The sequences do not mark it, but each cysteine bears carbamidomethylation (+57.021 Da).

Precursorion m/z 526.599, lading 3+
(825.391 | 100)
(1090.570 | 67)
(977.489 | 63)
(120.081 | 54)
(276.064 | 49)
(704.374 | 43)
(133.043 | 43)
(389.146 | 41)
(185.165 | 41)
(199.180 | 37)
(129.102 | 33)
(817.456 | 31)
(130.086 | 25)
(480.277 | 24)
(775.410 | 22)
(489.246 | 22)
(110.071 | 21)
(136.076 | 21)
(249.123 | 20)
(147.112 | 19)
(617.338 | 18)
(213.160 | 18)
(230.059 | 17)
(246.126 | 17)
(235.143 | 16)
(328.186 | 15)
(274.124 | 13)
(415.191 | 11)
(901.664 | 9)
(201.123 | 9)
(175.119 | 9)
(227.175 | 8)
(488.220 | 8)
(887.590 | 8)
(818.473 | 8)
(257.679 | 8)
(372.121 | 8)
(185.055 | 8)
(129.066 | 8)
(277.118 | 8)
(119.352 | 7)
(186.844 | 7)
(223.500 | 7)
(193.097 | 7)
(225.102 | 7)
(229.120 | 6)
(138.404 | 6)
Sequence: CDLVICLSHLGYK, probability 0.99
PTMs: only the fixed ones | Share of listed intensity explained: 61% | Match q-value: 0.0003 | Neutral mass: 1576.775 Da
Marked peaks:
* 147.112 = y(1)
* 480.277 = y(4)
* 617.338 = y(5)
* 704.374 = y(6)
* 817.456 = y(7)
* 977.489 = y(8)
* 489.246 = y(8)^2+
* 1090.570 = y(9)
* 276.064 = b(2)
* 389.146 = b(3)
* 488.220 = b(4)
* 129.102 = y(1)-H2O
* 130.086 = y(1)-NH3
* 133.043 = a(1)
* 185.165 = internal LV-CO
* 201.123 = internal LS
* 213.160 = internal LV
* 246.126 = internal IC-CO
* 274.124 = internal IC
* 328.186 = internal DLV
* 110.071 = imm(H)
* 136.076 = imm(Y)

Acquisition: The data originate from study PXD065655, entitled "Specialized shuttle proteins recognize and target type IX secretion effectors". Taxon: Flavobacterium johnsoniae. The sample: strain: CJ1827 (streptomycin-resistant derivative of ATCC 17061); material: cell lysate; medium: Casitone Yeast Extract (CYE); extract: anti-GFP co-immunoprecipitation after DSSO cross-linking. Cleavage enzyme: trypsin. Instrument used: Q Exactive Plus. These are deconvoluted peaks, so an ion of higher charge, the precursor included, can appear at its 1+ m/z.